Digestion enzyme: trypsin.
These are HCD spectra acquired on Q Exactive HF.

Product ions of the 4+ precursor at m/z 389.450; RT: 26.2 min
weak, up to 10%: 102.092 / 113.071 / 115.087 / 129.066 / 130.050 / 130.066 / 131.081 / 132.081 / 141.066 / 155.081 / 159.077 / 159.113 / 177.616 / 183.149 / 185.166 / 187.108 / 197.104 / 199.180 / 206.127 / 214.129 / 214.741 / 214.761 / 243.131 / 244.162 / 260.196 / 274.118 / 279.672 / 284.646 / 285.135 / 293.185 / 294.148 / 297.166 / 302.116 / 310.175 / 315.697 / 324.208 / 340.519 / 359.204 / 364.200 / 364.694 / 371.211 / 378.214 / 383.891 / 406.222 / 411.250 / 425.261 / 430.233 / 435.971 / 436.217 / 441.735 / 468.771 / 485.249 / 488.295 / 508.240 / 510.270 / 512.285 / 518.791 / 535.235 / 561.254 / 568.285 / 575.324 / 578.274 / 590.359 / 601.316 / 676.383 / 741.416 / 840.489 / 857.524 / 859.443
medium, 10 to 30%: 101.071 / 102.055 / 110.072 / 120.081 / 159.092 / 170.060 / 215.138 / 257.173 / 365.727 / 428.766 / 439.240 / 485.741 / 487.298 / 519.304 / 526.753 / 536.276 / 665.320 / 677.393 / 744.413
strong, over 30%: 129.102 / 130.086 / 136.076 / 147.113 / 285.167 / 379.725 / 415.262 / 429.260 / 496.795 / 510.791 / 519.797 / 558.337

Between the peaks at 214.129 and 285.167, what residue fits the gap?
Delta = 71.038; match: alanine (A) (residue mass 71.037).

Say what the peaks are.
y1-H2O+ (129.102); y1-NH3+ (130.086); y1+ (147.113); y5+ (558.337); b3+ (285.167); b5+ (439.240); imm. W (159.092); y4+ (487.298); imm. E (102.055); y8-NH3++ (485.741); a3+ (257.173); imm. Q (101.071); y6+ (744.413); y8-H2O++ (485.249); b2+ (214.129); b6+ (568.285); y2+ (244.162); y6-NH3++ (364.200); b6++ (284.646); b2-NH3+ (197.104); y5++ (279.672); y7+ (859.443)

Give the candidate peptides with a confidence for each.
1. GRAPGEQDWASRPK, probability 99%